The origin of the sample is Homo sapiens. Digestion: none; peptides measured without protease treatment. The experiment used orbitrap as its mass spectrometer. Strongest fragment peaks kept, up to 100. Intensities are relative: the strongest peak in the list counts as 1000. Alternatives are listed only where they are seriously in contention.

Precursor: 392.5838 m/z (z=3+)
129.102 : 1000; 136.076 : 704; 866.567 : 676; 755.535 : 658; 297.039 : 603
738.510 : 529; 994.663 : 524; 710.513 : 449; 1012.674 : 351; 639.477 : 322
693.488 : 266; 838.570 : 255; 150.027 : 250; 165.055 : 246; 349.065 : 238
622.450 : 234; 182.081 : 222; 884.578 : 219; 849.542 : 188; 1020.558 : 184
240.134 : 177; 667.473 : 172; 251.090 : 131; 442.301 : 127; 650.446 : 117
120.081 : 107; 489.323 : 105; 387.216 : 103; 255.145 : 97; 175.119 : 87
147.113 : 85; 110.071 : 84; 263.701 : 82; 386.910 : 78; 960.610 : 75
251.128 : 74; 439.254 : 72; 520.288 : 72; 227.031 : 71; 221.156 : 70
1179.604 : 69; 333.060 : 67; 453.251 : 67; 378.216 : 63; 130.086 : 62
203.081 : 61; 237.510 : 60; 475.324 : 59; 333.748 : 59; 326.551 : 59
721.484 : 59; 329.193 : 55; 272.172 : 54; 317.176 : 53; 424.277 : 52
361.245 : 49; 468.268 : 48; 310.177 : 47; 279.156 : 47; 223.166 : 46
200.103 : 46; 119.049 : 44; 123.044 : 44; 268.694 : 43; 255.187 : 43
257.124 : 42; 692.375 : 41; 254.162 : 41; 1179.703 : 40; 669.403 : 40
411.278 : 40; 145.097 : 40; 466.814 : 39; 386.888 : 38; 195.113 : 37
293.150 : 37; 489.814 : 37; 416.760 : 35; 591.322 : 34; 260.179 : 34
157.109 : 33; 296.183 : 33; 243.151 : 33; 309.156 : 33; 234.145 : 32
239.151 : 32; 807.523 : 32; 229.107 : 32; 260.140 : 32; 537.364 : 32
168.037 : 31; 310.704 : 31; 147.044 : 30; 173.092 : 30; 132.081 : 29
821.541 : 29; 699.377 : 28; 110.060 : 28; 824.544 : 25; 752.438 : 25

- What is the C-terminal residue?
  Y = tyrosine.

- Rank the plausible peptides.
    RRKLLAQKY, probability 99%

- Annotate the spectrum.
  y1 (182.081) | y2 (310.177) | b2++ (157.109) | b3++ (221.156) | b5 (667.473) | b6 (738.510) | b7 (866.567) | b8 (994.663) | y2-NH3 (293.150) | b2-NH3 (296.183) | b3-NH3 (424.277) | b4-NH3 (537.364) | b4-H2O++ (268.694) | b5-NH3 (650.446) | b6-NH3 (721.484) | b6-NH3++ (361.245) | b7-NH3 (849.542) | b8-NH3++ (489.323) | a5 (639.477) | a6 (710.513) | a7 (838.570) | precursor-NH3+++ (386.910) | imm Y (136.076)